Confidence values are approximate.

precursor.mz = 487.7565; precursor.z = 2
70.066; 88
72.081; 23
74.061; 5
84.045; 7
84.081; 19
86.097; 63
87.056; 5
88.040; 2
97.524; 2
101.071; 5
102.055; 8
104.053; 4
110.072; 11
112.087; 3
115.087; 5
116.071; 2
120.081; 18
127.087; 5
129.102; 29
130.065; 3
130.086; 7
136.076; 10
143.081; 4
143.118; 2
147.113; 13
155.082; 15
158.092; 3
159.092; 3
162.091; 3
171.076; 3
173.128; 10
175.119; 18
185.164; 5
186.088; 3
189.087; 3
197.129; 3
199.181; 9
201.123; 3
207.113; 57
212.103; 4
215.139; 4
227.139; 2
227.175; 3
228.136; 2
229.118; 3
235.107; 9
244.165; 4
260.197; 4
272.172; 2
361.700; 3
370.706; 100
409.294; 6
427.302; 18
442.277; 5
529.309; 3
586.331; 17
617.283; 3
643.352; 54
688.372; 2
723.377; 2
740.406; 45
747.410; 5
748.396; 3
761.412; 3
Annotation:
ion	m/z
y1 +R	175.119
y4 +GPI	442.277
y5 +S	529.309
y6 +G	586.331
y7 +G	643.352
y8 +P	740.406
y8^2+	370.706
b2 +SF	235.107
y1-NH3	158.092
y8-NH3	723.377
y8-H2O^2+	361.700
a2	207.113
internal-PG-CO	127.087
internal-PG	155.082
internal-PGG	212.103
P immonium	70.066
L/I immonium	86.097
R-NH3 immonium	112.087
F immonium	120.081
Top hit: SFPGGSGPIR
P(correct): 0.99
Close rivals: none in contention
Mods: none | Calculated monoisotopic mass: 973.4981 Da | Intensity explained: 65% | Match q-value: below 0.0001 | Order not fixed by the main ion series: S1-F2, G7-I9

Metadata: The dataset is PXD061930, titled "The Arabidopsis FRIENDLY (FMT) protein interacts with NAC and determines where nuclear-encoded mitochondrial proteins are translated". Biological source: Arabidopsis thaliana. Sample conditions: material: seedlings; time: 8 days growth, 6 h biotin labelling; medium: liquid medium; extract: streptavidin-purified biotinylated proteins, on-bead trypsin digest. The protease used was trypsin. Mass spectrometer used: Q Exactive Plus.